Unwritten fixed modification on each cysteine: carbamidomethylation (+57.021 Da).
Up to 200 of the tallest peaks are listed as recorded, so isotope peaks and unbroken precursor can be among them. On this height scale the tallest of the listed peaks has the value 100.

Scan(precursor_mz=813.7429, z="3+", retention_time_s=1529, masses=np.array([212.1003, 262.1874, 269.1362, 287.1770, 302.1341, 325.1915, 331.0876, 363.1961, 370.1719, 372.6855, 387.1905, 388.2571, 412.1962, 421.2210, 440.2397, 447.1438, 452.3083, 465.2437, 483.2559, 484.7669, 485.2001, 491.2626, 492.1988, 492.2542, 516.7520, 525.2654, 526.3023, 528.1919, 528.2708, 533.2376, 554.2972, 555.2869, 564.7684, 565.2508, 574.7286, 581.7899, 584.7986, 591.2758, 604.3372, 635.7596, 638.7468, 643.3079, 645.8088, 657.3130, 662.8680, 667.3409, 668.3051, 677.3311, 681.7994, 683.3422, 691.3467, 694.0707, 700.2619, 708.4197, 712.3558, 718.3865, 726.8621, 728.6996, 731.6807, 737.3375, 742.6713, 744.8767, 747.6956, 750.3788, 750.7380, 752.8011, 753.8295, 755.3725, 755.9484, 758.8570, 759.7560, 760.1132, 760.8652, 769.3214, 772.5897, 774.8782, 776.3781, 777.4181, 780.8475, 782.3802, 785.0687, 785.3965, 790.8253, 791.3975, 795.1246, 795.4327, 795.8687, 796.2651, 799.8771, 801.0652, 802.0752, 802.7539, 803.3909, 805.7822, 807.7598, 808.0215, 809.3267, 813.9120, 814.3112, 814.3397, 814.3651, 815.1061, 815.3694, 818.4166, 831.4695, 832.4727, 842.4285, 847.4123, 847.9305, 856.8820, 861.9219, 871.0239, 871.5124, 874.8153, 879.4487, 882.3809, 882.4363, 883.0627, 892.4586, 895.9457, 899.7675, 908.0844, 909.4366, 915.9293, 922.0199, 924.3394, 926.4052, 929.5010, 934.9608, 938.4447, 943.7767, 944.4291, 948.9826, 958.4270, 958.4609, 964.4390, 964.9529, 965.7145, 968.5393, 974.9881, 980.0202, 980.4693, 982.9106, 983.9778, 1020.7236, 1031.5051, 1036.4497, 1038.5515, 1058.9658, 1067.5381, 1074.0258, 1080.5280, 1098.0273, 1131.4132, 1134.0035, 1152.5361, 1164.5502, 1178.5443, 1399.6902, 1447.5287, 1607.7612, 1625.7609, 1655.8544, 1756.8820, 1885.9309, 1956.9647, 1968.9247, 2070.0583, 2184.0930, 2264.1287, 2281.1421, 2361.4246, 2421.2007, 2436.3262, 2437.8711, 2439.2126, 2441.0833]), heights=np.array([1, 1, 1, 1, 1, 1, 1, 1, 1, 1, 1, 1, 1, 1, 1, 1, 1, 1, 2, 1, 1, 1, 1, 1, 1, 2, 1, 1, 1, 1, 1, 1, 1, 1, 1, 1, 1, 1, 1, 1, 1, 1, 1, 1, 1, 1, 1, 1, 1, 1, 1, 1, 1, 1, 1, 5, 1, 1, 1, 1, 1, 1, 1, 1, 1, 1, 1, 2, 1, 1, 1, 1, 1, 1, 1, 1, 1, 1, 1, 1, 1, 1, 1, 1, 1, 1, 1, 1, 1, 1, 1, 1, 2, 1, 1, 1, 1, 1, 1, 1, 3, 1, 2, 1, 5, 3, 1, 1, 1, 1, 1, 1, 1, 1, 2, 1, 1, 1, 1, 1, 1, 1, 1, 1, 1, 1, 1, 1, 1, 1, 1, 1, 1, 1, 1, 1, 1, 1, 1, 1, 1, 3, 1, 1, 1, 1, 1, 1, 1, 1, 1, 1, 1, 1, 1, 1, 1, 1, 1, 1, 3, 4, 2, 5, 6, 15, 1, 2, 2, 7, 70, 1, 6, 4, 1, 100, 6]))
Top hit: SAPNLAETEKETAEHLNLAGTSR, strong, 90%
Molecular formula: C101H167N31O39
Precursor error: +1.3 ppm
Cleavages seen: 13 of 22
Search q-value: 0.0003
Precursor neutral mass: 2438.207 Da
Specificity: one end was not made by the enzyme
Stretches of unproven order: S1-A2, E9-E14, A19-G20, T21-R23
Fragment assignments:
| m/z | ion |
|---|---|
| 302.13 | internal AET |
| 363.20 | y3 |
| 370.17 | b4 |
| 387.19 | internal EKE |
| 465.24 | b5-H2O |
| 483.26 | b5 |
| 484.77 | y9++ |
| 491.26 | y5 |
| 525.27 | internal PNLAE |
| 526.30 | a6 |
| 554.30 | b6 |
| 604.34 | y6 |
| 683.34 | b7 |
| 691.35 | y13-NH3++ |
| 718.39 | y7 |
| 728.70 | y20+++ |
| 795.87 | b15-H2O++ |
| 831.47 | y8 |
| 832.47 | y8 M+1 |
| 909.44 | b17-H2O++ |
| 934.96 | y17-NH3++ |
| 968.54 | y9 |
| 974.99 | b18++ |
| 1655.85 | y15 |
| 1756.88 | y16 |
| 1885.93 | y17 |
| 1956.96 | y18 |
| 2070.06 | y19 |
| 2184.09 | y20 |
| 2264.13 | y21-NH3 |
| 2281.14 | y21 |
| 2439.21 | p |

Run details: The sample comes from Mus musculus. Cell lysis, YBX1 immunoprecipitation, SDS-PAGE, in-gel reduction (DTT), alkylation (iodoacetamide) and trypsin digestion, peptide extraction with acetonitrile/formic acid; LC-MS/MS on Q Exactive HF. The sample: material: bone marrow myeloma cells; treatment: immunoprecipitation with anti-YBX1 antibody; extract: YBX1 immunoprecipitate, in-gel trypsin digest. Digest: trypsin. MS instrument: Q Exactive HF | fragmentation: CID.